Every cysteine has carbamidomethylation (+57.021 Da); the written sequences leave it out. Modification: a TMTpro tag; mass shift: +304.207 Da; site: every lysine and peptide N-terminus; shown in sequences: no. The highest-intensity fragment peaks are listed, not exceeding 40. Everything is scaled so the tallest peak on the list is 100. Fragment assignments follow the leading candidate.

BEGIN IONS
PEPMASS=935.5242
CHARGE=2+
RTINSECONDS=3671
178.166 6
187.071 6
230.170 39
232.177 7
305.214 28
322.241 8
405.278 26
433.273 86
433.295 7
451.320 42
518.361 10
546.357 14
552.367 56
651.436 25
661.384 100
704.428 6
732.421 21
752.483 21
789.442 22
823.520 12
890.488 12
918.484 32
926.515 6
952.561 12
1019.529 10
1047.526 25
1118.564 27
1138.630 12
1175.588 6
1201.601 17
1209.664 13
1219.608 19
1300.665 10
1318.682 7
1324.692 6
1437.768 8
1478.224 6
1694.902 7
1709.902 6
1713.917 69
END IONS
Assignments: internal-DA = 187.071, intact tag = 305.214, a1 = 405.278, b1 = 433.273, y1 = 451.320, a2 = 518.361, b2 = 546.357, y2 = 552.367, y3 = 651.436, b3 = 661.384, a4 = 704.428, b4 = 732.421, y4 = 752.483, b5 = 789.442, y5 = 823.520, a6 = 890.488, b6 = 918.484, precursor-18^2+ = 926.515, y6 = 952.561, a7 = 1019.529, b7 = 1047.526, b8 = 1118.564, y8 = 1138.630, b9-18 = 1201.601, y9 = 1209.664, b9 = 1219.608, b10-18 = 1300.665, b10 = 1318.682, y10 = 1324.692, y11 = 1437.768
Call: QLDAGEEATVTK (very strong)
PTMs: only the fixed ones; Monoisotopic mass: 1869.0341 Da; Share of listed intensity explained: 81%; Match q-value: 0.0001; Protein match: Prolyl 4-hydroxylase subunit alpha-2 (P4ha2, Q60716); Position in protein: 197-208; Measured neutral mass: 1869.034 Da

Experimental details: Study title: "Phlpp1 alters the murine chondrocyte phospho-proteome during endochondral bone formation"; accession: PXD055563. Sample: Mus musculus. Experimental condition: material: chondrocytes; extract: total protein (unenriched); fraction: 07. Proteins were cut into peptides with trypsin. Data acquired on Orbitrap Fusion Lumos.